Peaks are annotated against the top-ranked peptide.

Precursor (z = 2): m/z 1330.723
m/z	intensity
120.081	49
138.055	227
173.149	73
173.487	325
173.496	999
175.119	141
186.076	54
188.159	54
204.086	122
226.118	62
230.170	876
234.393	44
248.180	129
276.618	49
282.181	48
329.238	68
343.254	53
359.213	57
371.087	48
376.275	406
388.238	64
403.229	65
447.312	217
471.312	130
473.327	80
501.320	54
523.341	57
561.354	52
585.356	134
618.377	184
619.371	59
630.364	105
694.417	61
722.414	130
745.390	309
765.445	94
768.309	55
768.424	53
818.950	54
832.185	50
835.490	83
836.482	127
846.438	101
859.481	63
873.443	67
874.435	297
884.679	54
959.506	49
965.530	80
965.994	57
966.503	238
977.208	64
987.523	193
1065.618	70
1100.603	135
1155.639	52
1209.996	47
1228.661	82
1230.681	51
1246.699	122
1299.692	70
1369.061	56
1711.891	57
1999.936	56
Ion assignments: 120.081: imm F | 230.170: cleaved tag | 376.275: y1 | 388.238: b2 | 447.312: y2 | 473.327: a3 | 501.320: b3 | 561.354: y3 | 618.377: y4 | 630.364: b4 | 745.390: b5 | 765.445: y5 | 836.482: y6 | 846.438: a6 | 874.435: b6 | 965.530: y7 | 987.523: b7 | 1100.603: b8
Proposed sequence: [+229.1629]-GTLEDQ[+0.9840]IISANPLLEAFGNAK[+229.1629] (very high)
Modified residues: a TMT 6/10/11-plex tag on the N-terminus, deamidation on Q6 and a TMT 6/10/11-plex tag on K21
Elemental formula: C113[13C]8H196N26[15N]2O38
Share of listed intensity explained: 42%
Cleavages seen: 14 of 20
Residues the ladder does not order: G1-T2, S9-L14

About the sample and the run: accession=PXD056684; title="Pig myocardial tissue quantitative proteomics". The sample was obtained from Sus scrofa domesticus. Sample details: strain: Large White; material: myocardial tissue. Digestion was done with trypsin. Measured on Orbitrap Fusion (HCD).